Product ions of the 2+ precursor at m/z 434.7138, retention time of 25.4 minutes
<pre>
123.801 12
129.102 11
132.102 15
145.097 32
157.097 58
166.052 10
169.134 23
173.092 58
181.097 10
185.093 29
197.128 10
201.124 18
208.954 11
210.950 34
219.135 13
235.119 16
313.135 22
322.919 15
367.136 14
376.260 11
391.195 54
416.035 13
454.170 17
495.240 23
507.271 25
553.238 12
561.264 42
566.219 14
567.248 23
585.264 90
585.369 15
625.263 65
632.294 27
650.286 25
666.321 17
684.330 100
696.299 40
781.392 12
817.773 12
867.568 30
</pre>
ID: SPVGDHGSL
Confidence: 98%
Not ruled out: none
Mods: none
Monoisotopic mass: 867.4086 Da
Share of listed intensity explained: 46%
Backbone bonds with an ion: 5 of 8
Neutral mass: 867.413 Da
Residues whose order the peaks leave open: G4-G7
What each peak is: y1 at 132.102 | y2 at 219.135 | y6 at 585.264 | y7 at 684.330 | y8 at 781.392 | y8^2+ at 391.195 | b2 at 185.093 | b7 at 650.286 | y2-H2O at 201.124 | y6-H2O at 567.248 | y7-H2O at 666.321 | a2 at 157.097 | internal PV-CO at 169.134 | internal PV at 197.128 | internal GDHG at 367.136

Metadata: The origin of the sample is Homo sapiens. Conditions of this sample: strain: C1R.B*35:01; material: B-lymphoblastoid cells; genotype: transfected with HLA-B*35:01; treatment: uninfected; extract: HLA class I peptides immunopurified with W6/32 antibody; fraction: pool 8. The spectra come from peptides that were not subjected to protease digestion. Measurements were performed with Q Exactive as the instrument.